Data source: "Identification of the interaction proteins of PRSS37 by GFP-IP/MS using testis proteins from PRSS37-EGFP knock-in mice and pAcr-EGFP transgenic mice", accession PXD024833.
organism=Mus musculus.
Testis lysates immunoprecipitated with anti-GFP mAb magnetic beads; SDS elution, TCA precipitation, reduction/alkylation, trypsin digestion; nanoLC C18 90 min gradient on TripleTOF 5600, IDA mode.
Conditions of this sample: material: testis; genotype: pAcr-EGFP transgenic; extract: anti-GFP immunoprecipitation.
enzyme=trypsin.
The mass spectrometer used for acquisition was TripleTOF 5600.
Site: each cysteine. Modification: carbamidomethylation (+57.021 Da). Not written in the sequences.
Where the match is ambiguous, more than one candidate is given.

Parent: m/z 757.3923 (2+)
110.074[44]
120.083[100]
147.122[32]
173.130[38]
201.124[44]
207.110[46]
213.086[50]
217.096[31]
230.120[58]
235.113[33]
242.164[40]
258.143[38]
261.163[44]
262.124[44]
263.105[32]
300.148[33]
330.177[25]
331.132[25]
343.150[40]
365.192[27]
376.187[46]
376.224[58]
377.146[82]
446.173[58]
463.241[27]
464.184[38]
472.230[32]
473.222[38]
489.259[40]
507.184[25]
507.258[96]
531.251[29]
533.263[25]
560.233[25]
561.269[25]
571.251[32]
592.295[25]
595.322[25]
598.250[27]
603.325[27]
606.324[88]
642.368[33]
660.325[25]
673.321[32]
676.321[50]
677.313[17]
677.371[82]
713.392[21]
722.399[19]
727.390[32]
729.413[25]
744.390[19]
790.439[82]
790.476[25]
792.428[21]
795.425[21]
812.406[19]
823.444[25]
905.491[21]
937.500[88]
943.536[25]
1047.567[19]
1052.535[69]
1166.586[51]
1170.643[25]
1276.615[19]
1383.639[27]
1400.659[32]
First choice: ISFNDFLAVMTQK, 99%
Modifications: none | Formula: C69H108N16O20S | Error: +3.6 ppm | Backbone bonds with an ion: 9 of 12 | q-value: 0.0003 | Taxon: Mus musculus | Order not fixed by the main ion series: I1-S2, T11-K13
Assignments:
mz,ion
120.08,imm F
173.13,a2
201.12,b2
258.14,y2-NH3
330.18,b3-H2O
376.19,internal DFL
376.22,y3
377.15,internal FND
489.26,y4-H2O
507.26,y4
560.23,b5-NH3
606.32,y5
677.37,y6
790.44,y7
937.50,y8
1052.54,y9
1166.59,y10
1383.64,y12-NH3